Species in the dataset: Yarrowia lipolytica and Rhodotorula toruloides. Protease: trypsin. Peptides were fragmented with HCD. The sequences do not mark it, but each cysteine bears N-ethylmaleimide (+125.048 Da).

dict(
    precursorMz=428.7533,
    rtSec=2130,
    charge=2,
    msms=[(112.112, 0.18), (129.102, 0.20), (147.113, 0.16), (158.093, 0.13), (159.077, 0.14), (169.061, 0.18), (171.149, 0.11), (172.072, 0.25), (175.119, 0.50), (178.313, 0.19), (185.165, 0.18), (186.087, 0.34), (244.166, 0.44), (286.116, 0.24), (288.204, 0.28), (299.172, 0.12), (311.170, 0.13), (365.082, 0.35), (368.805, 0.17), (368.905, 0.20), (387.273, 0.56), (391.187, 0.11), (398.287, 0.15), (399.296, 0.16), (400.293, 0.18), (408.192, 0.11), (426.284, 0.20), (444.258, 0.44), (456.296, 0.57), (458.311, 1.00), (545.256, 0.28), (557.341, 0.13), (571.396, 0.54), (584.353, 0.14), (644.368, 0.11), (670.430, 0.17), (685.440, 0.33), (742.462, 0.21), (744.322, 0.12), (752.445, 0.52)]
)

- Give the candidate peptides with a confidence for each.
  NGNLAVIR [almost certain]

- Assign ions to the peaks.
  158.093 y1-NH3+, 172.072 b2+, 175.119 y1+, 286.116 b3+, 288.204 y2+, 299.172 internal-NLA, 387.273 y3+, 458.311 y4+, 571.396 y5+, 685.440 y6+, 742.462 y7+

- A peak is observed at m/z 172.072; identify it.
  m/z 172.072: b2+, the first 2 residues (NG), charge 1+.

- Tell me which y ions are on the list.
  y1, y2, y3, y4, y5, y6 and y7.

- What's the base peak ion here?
  That's y4+ at m/z 458.311, in other words the last 4 residues (AVIR), charge 1+.